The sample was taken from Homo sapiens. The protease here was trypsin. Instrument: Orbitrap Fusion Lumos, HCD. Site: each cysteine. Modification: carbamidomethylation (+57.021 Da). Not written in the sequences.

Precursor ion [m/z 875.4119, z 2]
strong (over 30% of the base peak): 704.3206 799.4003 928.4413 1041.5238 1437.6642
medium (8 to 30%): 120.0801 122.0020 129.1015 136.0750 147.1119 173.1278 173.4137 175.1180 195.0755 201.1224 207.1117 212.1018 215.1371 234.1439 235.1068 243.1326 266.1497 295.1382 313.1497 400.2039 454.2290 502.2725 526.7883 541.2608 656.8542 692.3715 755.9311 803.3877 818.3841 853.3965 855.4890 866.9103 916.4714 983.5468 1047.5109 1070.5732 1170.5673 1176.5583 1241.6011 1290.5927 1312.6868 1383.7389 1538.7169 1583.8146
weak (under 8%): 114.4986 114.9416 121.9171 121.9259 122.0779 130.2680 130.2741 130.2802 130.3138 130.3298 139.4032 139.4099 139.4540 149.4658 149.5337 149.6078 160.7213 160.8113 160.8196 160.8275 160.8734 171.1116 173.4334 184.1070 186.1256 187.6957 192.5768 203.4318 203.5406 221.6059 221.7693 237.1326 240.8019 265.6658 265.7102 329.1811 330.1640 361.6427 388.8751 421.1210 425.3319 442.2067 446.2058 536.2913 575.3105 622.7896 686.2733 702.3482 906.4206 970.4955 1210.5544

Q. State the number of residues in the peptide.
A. Residue count: 15.

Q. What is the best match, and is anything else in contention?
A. NPTFNEMLVYSGYSK
Est. probability: 0.99

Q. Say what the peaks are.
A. 147.1119 = y1; 234.1439 = y2; 454.2290 = y4; 541.2608 = y5; 704.3206 = y6; 803.3877 = y7; 916.4714 = y8; 1047.5109 = y9; 1176.5583 = y10; 1290.5927 = y11; 1437.6642 = y12; 1538.7169 = y13; 818.3841 = y14^2+; 212.1018 = b2; 313.1497 = b3; 129.1015 = y1-H2O; 195.0755 = b2-NH3; 295.1382 = b3-H2O; 442.2067 = b4-H2O; 686.2733 = b6-NH3; 184.1070 = a2; 120.0801 = imm. F; 136.0750 = imm. Y